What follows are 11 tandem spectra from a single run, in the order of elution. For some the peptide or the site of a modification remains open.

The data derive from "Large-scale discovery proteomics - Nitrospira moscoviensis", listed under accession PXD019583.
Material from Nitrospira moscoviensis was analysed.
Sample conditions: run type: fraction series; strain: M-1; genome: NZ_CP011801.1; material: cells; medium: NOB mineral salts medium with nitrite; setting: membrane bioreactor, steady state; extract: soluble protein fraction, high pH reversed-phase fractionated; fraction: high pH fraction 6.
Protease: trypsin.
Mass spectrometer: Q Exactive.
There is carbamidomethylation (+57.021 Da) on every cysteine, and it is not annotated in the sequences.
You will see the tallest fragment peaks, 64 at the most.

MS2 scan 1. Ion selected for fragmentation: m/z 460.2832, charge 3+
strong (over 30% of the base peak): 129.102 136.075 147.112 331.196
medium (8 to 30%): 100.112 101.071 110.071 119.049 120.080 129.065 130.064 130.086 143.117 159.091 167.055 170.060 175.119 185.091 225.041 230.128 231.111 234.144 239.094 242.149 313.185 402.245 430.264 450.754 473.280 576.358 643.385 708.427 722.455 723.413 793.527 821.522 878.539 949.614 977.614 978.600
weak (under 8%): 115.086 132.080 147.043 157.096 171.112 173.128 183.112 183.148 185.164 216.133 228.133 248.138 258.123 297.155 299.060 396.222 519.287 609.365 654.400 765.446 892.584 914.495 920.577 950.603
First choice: AGVIRPEIIVPSK, 99%
Labelled peaks: 147.112: y1; 234.144: y2; 331.196: y3; 430.264: y4; 576.358: y10^2; 654.400: y12^2; 129.065: b2; 228.133: b3; 723.413: b7; 129.102: y1-H2O; 130.086: y1-NH3; 216.133: y2-H2O; 313.185: y3-H2O; 157.096: y3-H2O^2; 101.071: a2

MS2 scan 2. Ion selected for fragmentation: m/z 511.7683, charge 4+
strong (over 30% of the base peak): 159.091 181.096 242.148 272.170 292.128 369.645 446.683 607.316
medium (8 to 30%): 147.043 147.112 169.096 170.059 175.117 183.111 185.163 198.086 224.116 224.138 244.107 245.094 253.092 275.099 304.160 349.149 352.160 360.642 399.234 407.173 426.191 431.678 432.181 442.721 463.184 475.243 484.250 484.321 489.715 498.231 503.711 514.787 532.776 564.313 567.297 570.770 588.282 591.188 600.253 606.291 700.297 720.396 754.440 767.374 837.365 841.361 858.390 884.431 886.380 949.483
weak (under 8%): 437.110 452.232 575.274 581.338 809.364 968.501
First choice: KHGNSSGVISPM(+15.99)ILPAYTR, 90%
Labelled peaks: 175.117: y1; 607.316: y5; 304.160: y5^2; 720.396: y6; 767.374: b8; 484.250: b10^2; 532.776: b11^2; 606.291: b12^2; 949.483: b10-H2O; 475.243: b10-H2O^2

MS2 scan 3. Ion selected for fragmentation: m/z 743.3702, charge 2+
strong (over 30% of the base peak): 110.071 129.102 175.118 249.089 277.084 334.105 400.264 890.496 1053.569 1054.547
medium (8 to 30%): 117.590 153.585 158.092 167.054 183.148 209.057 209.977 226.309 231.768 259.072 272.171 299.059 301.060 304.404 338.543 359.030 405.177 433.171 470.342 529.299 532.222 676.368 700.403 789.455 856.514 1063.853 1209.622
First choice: M(+15.99)EGVYTLFEKPR, 99%
Labelled peaks: 175.118: y1; 272.171: y2; 400.264: y3; 529.299: y4; 676.368: y5; 789.455: y6; 890.496: y7; 1053.569: y8; 277.084: b2; 334.105: b3; 433.171: b4; 158.092: y1-NH3; 259.072: b2-H2O; 249.089: a2; 405.177: a4

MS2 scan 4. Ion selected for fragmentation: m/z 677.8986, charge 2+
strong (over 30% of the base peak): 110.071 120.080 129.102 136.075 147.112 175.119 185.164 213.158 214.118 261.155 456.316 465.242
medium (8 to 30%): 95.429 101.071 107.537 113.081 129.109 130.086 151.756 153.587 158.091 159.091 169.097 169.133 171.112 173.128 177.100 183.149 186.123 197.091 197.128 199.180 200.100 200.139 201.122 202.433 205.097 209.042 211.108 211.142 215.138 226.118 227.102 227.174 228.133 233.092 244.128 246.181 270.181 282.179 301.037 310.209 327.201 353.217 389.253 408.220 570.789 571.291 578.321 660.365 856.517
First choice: VNLDSGVTIPIVK, 90%
Labelled peaks: 147.112: y1; 246.181: y2; 456.316: y4; 214.118: b2; 327.201: b3; 129.102: y1-H2O; 130.086: y1-NH3; 197.091: b2-NH3; 186.123: a2; 226.118: int SGV-H2O; 244.128: int SGV; 310.209: int PIV

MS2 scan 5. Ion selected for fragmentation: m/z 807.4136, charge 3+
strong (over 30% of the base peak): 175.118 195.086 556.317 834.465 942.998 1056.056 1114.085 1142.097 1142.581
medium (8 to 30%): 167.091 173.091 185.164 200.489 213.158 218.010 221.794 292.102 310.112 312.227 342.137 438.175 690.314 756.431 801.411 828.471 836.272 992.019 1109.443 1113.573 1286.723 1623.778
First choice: HGDGAVTDRPEPFLTASIPGIGGR, 90%
Labelled peaks: 175.118: y1; 556.317: y6; 756.431: y8; 834.465: y16^2; 992.019: y19^2; 1056.056: y21^2; 1113.573: y22^2; 1142.097: y23^2; 195.086: b2; 310.112: b3; 438.175: b5; 690.314: b13^2; 292.102: b3-H2O; 167.091: a2; 801.411: parent-H2O^3; 173.091: int TA

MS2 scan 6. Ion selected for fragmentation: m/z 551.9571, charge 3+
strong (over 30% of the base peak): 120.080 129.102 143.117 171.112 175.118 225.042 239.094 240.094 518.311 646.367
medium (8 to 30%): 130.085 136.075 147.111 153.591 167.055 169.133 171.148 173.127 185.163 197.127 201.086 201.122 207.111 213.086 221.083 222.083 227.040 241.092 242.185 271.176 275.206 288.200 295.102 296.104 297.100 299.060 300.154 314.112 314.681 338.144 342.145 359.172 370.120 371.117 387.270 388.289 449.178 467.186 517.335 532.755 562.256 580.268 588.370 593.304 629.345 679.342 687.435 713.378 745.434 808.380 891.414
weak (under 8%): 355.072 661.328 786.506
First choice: EAHELVETVQMVLR, 99%
Labelled peaks: 175.118: y1; 288.200: y2; 387.270: y3; 518.311: y4; 646.367: y5; 745.434: y6; 201.086: b2; 338.144: b3; 467.186: b4; 580.268: b5; 679.342: b6; 808.380: b7; 271.176: y2-NH3; 629.345: y5-NH3; 449.178: b4-H2O; 562.256: b5-H2O; 661.328: b6-H2O; 891.414: b8-H2O; 359.172: int VQM

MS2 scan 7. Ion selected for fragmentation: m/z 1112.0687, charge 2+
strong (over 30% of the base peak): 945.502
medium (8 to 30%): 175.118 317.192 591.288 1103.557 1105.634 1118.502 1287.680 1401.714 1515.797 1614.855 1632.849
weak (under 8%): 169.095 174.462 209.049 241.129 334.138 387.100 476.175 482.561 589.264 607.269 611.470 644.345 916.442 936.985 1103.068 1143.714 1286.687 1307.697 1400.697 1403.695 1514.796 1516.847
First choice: AFDTRPVESDKLASLFEAAR, 90%
Labelled peaks: 175.118: y1; 317.192: y3; 1105.634: y10; 1307.697: y12; 1632.849: y15; 945.502: y17^2; 334.138: b3; 591.288: b5; 916.442: b8; 1118.502: b10; 1614.855: y15-H2O; 936.985: y17-NH3^2; 1103.068: parent-H2O^2; 1103.557: parent-NH3^2

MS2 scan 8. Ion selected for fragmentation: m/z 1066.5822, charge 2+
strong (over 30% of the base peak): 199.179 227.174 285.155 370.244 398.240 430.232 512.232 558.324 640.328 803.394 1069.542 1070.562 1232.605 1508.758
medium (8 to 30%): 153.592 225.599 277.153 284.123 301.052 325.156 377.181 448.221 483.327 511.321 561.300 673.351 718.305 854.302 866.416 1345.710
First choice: LLIGGGIYLYPGEIDKPEGK, 90%
Labelled peaks: 430.232: y4; 558.324: y5; 673.351: y6; 1069.542: y10; 1232.605: y11; 1345.710: y12; 1508.758: y13; 227.174: b2; 511.321: b6; 199.179: a2; 483.327: a6; 277.153: int IY; 284.123: int PGE; 285.155: int IGGG; 512.232: int PGEID; 640.328: int PGEIDK

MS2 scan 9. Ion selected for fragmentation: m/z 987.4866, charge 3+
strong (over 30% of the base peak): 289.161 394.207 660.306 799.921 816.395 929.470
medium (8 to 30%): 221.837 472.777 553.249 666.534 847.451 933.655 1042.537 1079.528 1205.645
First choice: AKPGWVEGTSADYPPAQYLIGVGQADNR, 60% / something else, 40%
Labelled peaks: 289.161: y2; 660.306: y6; 816.395: y8; 929.470: y9; 1205.645: y11; 799.921: y15^2; 394.207: int PPAQ

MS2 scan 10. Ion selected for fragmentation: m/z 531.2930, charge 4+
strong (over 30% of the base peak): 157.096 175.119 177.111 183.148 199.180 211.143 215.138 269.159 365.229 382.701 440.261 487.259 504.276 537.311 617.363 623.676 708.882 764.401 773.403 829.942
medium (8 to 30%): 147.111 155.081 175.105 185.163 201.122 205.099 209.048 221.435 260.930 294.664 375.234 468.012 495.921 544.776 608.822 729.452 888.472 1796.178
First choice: GVPPLIESLKDEDWLVRR, 99%
Labelled peaks: 175.119: y1; 729.452: y5; 365.229: y5^2; 487.259: y7^2; 544.776: y8^2; 608.822: y9^2; 708.882: y11^2; 773.403: y12^2; 829.942: y13^2; 623.676: y15^3; 468.012: y15^4; 157.096: b2; 764.401: y12-H2O^2

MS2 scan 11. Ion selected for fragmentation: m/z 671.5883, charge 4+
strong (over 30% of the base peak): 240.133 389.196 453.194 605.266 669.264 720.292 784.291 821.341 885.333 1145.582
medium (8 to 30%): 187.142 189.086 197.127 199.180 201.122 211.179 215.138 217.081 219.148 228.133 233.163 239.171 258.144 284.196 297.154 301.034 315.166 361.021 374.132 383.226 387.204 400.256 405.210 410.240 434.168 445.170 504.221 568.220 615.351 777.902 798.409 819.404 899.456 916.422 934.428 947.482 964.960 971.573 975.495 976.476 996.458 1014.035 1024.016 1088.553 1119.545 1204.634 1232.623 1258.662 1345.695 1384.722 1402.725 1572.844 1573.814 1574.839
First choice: GIGSLFVTNDREIIGILTDTDMM(+15.99)R, 50% / GIGSLFVTNDREIIGILTDTDM(+15.99)MR, 40%
The site of the modification is ambiguous.
Labelled peaks under the best match: 453.194: y3; 568.220: y4; 669.264: y5; 784.291: y6; 885.333: y7; 819.404: y21^3; 228.133: b3; 315.166: b4; 1402.725: b13; 1572.844: b15; 389.196: y3-CH4SO; 504.221: y4-CH4SO; 605.266: y5-CH4SO; 720.292: y6-CH4SO; 821.341: y7-CH4SO; 434.168: y7-H2O^2; 934.428: y8-CH4SO; 1119.545: y19-H2O^2; 297.154: b4-H2O; 410.240: b5-H2O; 1384.722: b13-H2O; 777.902: b15-H2O^2; 240.133: int IGS-H2O; 258.144: int IGS; 284.196: int IIG; 405.210: int GSLF